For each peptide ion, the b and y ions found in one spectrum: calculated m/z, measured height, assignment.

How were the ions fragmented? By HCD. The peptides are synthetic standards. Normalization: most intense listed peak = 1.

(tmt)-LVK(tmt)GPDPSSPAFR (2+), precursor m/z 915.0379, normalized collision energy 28
175.119 / 0.060 "y1"; 343.254 / 0.070 "b1"; 442.323 / 0.050 "b2"; 490.277 / 0.030 "y4"; 534.845 / 0.090 "b6++"; 577.309 / 0.010 "y5"; 670.403 / 0.010 "b9++"; 694.380 / 0.020 "y11++"; 743.914 / 0.020 "y12++"; 754.448 / 0.010 "b11++"
761.394 / 1.000 "y7"; 799.581 / 0.090 "b3"; 827.982 / 0.010 "b12++"; 856.602 / 0.030 "b4"; 973.474 / 0.010 "y9"; 1030.495 / 0.050 "y10"; 1068.682 / 0.590 "b6"; 1387.753 / 0.030 "y11"; 1486.822 / 0.030 "y12"

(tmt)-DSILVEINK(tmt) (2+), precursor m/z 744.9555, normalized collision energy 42
345.197 / 0.590 "b1"; 376.276 / 0.370 "y1"; 432.229 / 1.000 "b2"; 490.319 / 0.430 "y2"; 545.313 / 0.940 "b3"; 603.403 / 0.340 "y3"; 658.397 / 0.990 "b4"; 732.445 / 0.310 "y4"; 757.466 / 0.450 "b5"; 831.514 / 0.210 "y5"
886.508 / 0.450 "b6"; 944.598 / 0.140 "y6"; 999.592 / 0.060 "b7"; 1057.682 / 0.030 "y7"; 1113.635 / 0.040 "b8"; 1144.714 / 0.060 "y8"

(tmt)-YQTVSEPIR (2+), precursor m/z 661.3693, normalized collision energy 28
175.119 / 0.550 "y1"; 385.256 / 1.000 "y3"; 393.234 / 0.260 "b1"; 514.298 / 0.030 "y4"; 521.292 / 0.130 "b2"; 601.330 / 0.090 "y5"; 622.340 / 0.110 "b3"; 700.399 / 0.070 "y6"; 721.408 / 0.150 "b4"; 801.446 / 0.100 "y7"
808.440 / 0.080 "b5"; 929.505 / 0.180 "y8"; 937.483 / 0.590 "b6"; 1034.536 / 0.030 "b7"; 1147.620 / 0.130 "b8"

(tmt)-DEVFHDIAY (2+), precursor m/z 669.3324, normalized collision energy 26
253.118 / 0.010 "y2"; 429.221 / 0.070 "b5++"; 474.240 / 0.010 "b2"; 486.735 / 1.000 "b6++"; 543.277 / 0.330 "b7++"; 573.308 / 0.040 "b3"; 578.795 / 0.290 "b8++"; 618.288 / 0.010 "y5"; 720.377 / 0.080 "b4"; 857.435 / 0.020 "b5"
972.462 / 0.020 "b6"

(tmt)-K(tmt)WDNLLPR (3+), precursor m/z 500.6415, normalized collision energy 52
175.119 / 0.370 "y1"; 272.172 / 0.350 "y2"; 294.218 / 0.070 "b1++"; 385.256 / 0.060 "y3"; 387.257 / 0.050 "b2++"; 444.771 / 1.000 "b3++"; 498.340 / 0.060 "y4"; 501.792 / 0.260 "b4++"; 587.428 / 0.030 "b1"; 612.383 / 0.200 "y5"
727.410 / 0.030 "y6"; 888.534 / 0.020 "b3"; 913.489 / 0.020 "y7"; 1002.577 / 0.020 "b4"

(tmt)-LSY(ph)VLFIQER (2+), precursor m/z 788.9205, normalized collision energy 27
175.119 / 0.870 "y1"; 304.162 / 0.260 "y2"; 343.254 / 1.000 "b1"; 430.286 / 0.170 "b2"; 432.220 / 0.510 "y3"; 545.304 / 0.530 "y4"; 673.316 / 0.110 "b3"; 692.373 / 0.300 "y5"; 772.384 / 0.280 "b4"; 805.457 / 0.180 "y6"
885.468 / 0.390 "b5"; 904.525 / 0.080 "y7"; 1032.537 / 0.480 "b6"; 1145.621 / 0.380 "b7"; 1147.555 / 0.060 "y8"; 1234.587 / 0.440 "y9"; 1273.679 / 0.120 "b8"; 1402.722 / 0.240 "b9"

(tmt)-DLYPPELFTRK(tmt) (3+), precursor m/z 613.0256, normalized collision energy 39
317.216 / 0.030 "y3++"; 345.197 / 0.530 "b1"; 376.276 / 0.280 "y1"; 447.292 / 0.560 "y5++"; 458.281 / 0.550 "b2"; 532.377 / 0.020 "y2"; 560.340 / 0.180 "y7++"; 608.866 / 1.000 "y8++"; 621.345 / 1.000 "b3"; 633.424 / 0.020 "y3"
690.398 / 0.170 "y9++"; 718.397 / 0.060 "b4"; 731.401 / 0.030 "b10++"; 746.940 / 0.130 "y10++"; 780.493 / 0.040 "y4"; 893.577 / 0.030 "y5"; 944.493 / 0.190 "b6"; 1057.577 / 0.030 "b7"; 1119.672 / 0.150 "y7"; 1216.725 / 0.270 "y8"

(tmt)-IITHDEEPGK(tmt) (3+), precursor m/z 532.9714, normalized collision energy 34
265.679 / 0.300 "y3++"; 343.254 / 0.040 "b1"; 347.726 / 0.110 "b4++"; 376.276 / 0.160 "y1"; 405.240 / 0.610 "b5++"; 433.297 / 0.170 "y2"; 456.338 / 0.060 "b2"; 469.761 / 0.540 "b6++"; 530.350 / 1.000 "y3"; 534.282 / 0.700 "b7++"
557.386 / 0.180 "b3"; 582.809 / 0.030 "b8++"; 659.393 / 0.130 "y4"; 694.445 / 0.050 "b4"; 788.435 / 0.070 "y5"; 809.472 / 0.040 "b5"; 903.462 / 0.070 "y6"; 938.514 / 0.020 "b6"; 1067.557 / 0.060 "b7"